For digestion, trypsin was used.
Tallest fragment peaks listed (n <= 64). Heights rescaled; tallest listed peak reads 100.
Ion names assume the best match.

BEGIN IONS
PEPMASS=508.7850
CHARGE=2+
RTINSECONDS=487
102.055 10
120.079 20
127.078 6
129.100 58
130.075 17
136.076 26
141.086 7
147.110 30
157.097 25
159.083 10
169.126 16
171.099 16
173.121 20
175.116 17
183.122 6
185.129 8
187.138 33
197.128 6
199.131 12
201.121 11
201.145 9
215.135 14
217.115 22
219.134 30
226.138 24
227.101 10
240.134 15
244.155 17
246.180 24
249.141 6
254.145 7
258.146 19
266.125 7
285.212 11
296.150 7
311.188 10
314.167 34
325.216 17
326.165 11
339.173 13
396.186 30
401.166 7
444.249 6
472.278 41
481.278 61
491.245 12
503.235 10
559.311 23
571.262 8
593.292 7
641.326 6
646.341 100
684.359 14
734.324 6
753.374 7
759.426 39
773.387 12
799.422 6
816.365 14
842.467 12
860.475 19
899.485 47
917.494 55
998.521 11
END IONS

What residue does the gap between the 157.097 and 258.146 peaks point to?
Gap 101.049: threonine (T), residue mass 101.048.

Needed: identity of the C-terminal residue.
That is lysine (K).

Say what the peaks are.
147.110 y(1)
246.180 y(2)
472.278 y(4)
559.311 y(5)
646.341 y(6)
759.426 y(7)
860.475 y(8)
917.494 y(9)
157.097 b(2)
258.146 b(3)
842.467 y(8)-H2O
899.485 y(9)-H2O
240.134 b(3)-H2O
753.374 b(8)-H2O
401.166 int SSPE
102.055 E immonium

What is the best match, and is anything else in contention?
VGTLSSPEVK [confident]